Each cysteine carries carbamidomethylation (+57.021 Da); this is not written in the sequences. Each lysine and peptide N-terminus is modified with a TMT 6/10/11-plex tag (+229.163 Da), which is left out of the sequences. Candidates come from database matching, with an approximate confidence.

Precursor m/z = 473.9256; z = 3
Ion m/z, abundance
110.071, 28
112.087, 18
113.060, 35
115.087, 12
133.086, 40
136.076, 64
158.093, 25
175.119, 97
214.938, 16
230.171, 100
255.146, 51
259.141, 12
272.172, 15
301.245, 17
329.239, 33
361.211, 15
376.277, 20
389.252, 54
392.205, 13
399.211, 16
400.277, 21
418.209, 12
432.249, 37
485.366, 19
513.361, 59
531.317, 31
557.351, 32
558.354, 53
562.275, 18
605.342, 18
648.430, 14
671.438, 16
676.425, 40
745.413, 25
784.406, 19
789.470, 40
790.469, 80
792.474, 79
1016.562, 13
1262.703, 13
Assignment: MAVVDIYHSR (confidence 99%)
PTMs: only the fixed ones | Theoretical neutral mass: 1418.7543 Da | Precursor mass error: +0.5 ppm | Share of listed intensity explained: 36% | Bonds covered: 7 of 9 | From protein: Transcriptional adapter 2-alpha (TADA2A, O75478) | Measured neutral mass: 1418.755 Da
Matched peaks:
| m/z | ion |
|---|---|
| 110.07 | immonium H |
| 112.09 | immonium R-NH3 |
| 136.08 | immonium Y |
| 158.09 | y1-NH3+ |
| 175.12 | y1+ |
| 230.17 | cleaved tag |
| 361.21 | b1+ |
| 399.21 | y3+ |
| 432.25 | b2+ |
| 531.32 | b3+ |
| 562.28 | y4+ |
| 745.41 | b5+ |

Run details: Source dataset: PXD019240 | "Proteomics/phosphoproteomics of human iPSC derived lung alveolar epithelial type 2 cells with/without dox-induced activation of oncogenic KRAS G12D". In terms of species, the sample is from Homo sapiens. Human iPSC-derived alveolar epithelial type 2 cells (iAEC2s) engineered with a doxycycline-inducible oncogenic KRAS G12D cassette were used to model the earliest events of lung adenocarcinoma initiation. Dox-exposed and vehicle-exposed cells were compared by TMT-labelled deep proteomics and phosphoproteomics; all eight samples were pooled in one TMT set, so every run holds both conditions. Digestion of the proteins employed trypsin. The instrument in this experiment was Q Exactive HF-X. These are deconvoluted peaks, so an ion of higher charge, the precursor included, can appear at its 1+ m/z.